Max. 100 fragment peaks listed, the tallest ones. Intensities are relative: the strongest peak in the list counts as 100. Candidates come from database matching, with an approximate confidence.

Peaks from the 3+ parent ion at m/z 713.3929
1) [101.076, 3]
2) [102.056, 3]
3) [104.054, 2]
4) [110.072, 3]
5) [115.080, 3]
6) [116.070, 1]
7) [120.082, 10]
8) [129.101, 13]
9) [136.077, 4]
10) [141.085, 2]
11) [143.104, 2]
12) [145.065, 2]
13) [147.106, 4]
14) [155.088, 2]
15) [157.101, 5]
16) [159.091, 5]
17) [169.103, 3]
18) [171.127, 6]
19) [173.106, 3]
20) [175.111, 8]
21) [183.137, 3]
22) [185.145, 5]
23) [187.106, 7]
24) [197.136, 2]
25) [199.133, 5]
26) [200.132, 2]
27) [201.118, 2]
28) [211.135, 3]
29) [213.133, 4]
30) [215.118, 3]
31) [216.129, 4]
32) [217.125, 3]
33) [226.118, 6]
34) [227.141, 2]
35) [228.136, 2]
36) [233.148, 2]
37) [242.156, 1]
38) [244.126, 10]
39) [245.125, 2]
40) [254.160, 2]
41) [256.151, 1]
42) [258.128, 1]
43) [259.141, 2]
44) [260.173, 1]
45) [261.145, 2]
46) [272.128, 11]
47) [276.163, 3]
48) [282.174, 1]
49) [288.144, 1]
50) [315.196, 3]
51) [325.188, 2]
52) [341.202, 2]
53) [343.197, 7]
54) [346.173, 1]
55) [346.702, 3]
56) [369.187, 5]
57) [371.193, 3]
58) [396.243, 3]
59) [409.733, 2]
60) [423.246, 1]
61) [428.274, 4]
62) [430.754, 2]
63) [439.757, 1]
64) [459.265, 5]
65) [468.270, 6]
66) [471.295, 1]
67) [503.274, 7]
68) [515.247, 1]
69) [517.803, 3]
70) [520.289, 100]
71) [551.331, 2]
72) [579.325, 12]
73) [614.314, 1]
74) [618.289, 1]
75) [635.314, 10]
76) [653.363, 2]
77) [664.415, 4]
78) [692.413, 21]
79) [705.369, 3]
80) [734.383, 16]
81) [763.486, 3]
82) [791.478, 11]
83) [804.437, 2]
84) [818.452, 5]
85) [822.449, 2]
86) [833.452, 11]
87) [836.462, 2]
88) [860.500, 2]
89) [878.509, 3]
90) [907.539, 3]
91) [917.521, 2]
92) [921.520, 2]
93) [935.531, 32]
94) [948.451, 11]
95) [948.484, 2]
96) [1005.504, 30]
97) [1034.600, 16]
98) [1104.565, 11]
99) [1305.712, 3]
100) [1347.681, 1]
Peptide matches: {"PRDPLIVSGVVGDVVDPFTR": 0.99}
Formula: C96H156N26O29; Explained intensity: 63%; Residues whose order the peaks leave open: P1-R2, P4-L5, P17-F18, T19-R20
Labelled peaks:
276.163: y2
520.289: y4
635.314: y5
734.383: y6
833.452: y7
948.484: y8
1005.504: y9
1104.565: y10
1347.681: y13
254.160: b2
369.187: b3
579.325: b5
692.413: b6
791.478: b7
396.243: b7++
878.509: b8
439.757: b8++
935.531: b9
468.270: b9++
1034.600: b10
517.803: b10++
1305.712: b13
653.363: b13++
259.141: y2-NH3
618.289: y5-NH3
860.500: b8-H2O
430.754: b8-H2O++
917.521: b9-H2O
459.265: b9-H2O++
551.331: a5
664.415: a6
763.486: a7
907.539: a9
187.106: int VS
343.197: int VSGV
371.193: int VVGD
120.082: Imm-F

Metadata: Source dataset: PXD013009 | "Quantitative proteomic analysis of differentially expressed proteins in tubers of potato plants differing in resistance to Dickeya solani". The sample comes from Solanum tuberosum. Sample conditions: material: tuber tissue. The digesting enzyme was trypsin. MS used: Q Exactive.